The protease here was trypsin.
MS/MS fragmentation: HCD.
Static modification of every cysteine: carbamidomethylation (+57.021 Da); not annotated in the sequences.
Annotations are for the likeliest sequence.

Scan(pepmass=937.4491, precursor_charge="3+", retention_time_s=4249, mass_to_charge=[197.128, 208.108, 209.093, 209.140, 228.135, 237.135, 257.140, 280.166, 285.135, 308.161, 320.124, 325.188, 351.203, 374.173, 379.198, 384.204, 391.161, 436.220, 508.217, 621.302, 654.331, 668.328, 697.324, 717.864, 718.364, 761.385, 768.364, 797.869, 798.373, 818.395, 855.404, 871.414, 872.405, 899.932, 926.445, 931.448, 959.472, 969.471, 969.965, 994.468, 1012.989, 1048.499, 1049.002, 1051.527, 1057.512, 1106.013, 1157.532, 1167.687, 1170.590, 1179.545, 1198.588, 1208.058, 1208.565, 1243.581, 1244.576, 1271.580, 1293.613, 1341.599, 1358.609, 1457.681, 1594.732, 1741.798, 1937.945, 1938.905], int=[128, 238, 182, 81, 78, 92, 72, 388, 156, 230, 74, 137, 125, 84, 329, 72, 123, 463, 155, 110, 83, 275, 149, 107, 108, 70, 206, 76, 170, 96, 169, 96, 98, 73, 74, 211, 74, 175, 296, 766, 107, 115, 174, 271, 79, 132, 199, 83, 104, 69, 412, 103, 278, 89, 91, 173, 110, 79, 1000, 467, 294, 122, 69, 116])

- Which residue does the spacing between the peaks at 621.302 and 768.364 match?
  The step is 147.062; phenylalanine (F) has residue mass 147.068 and matches it.

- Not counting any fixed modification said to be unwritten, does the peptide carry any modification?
  None.

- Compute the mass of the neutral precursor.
  That works out to 2809.325 Da: (m/z − 1.00728) × 3.

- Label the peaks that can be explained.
  - y4, 508.217
- y5, 621.302
- y6, 768.364
- y8, 994.468
- y9, 1157.532
- y10, 1271.580
- y11, 1358.609
- y12, 1457.681
- y13, 1594.732
- y13++, 797.869
- y14, 1741.798
- y14++, 871.414
- y16, 1937.945
- y16++, 969.471
- y17++, 1012.989
- y18++, 1048.499
- y19++, 1106.013
- y20++, 1179.545
- y21++, 1208.058
- y22++, 1243.581
- b3, 325.188
- y11-NH3, 1341.599
- b2-H2O, 208.108
- b2-NH3, 209.093
- b3-NH3, 308.161
- b4-NH3, 379.198
- b5-NH3, 436.220
- b7-H2O, 697.324
- b9-H2O, 855.404
- b11-H2O, 1051.527
- b12-H2O, 1198.588
- b13-H2O++, 668.328
- b14-H2O++, 717.864
- b14-NH3++, 718.364
- b15-H2O++, 761.385
- b16-H2O++, 818.395
- b17-H2O++, 899.932
- parent-H2O+++, 931.448
- internal PV, 197.128
- internal HV-CO, 209.140
- internal VAG, 228.135
- internal HV, 237.135
- internal FH-CO, 257.140
- internal FH, 285.135
- internal GFD, 320.124
- internal PEF, 374.173
- internal VFH, 384.204
- internal AGFD, 391.161
- y16++ isotope, 969.965
- y18++ isotope, 1049.002
- y21++ isotope, 1208.565

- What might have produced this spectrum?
  QPVAGFDASPVFHVSNYPEFISMDR
Probability correct: 99%